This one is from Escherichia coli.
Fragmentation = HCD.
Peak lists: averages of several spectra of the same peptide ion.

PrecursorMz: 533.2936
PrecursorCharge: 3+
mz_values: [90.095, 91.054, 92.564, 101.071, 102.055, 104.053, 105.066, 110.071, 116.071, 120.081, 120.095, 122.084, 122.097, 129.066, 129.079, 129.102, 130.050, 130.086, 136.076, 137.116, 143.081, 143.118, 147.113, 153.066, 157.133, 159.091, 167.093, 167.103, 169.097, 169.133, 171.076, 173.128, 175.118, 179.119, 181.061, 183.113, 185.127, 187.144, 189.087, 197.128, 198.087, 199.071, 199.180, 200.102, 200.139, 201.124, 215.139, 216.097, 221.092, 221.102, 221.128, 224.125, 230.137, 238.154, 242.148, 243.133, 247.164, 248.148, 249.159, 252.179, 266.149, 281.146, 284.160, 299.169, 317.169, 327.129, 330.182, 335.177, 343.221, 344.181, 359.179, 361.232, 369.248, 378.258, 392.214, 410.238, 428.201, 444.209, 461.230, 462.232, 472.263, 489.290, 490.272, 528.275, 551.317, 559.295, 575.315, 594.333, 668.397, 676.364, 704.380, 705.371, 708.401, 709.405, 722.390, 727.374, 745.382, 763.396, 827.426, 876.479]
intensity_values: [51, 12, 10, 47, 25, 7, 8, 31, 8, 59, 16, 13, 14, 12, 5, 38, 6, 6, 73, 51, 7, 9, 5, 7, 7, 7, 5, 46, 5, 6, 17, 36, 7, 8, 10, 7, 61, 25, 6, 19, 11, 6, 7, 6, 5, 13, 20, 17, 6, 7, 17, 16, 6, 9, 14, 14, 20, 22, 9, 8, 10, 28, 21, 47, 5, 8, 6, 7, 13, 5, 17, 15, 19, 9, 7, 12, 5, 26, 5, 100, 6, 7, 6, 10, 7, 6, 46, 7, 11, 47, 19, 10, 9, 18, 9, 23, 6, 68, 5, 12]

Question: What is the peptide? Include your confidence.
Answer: QK(+8.01)LESQISTLYGGR(+10.01) [0.99]

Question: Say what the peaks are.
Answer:
m/z 101.07: a_1
m/z 102.06: E immonium
m/z 136.08: Y immonium
m/z 185.13: y_1
m/z 242.15: y_2
m/z 247.16: b_2-H2O
m/z 248.15: b_2-NH3
m/z 299.17: y_3
m/z 361.23: b_3-NH3
m/z 378.26: b_3
m/z 462.23: y_4
m/z 489.29: b_4-H2O
m/z 490.27: b_4-NH3
m/z 575.32: y_5
m/z 594.33: b_5
m/z 676.36: y_6
m/z 704.38: b_6-H2O
m/z 705.37: b_6-H2O isotope
m/z 722.39: b_6
m/z 745.38: y_7-H2O
m/z 763.40: y_7
m/z 876.48: y_8

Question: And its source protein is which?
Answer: ATP-dependent zinc metalloprotease FtsH (ftsH, P0AAI3), residues 460 to 473.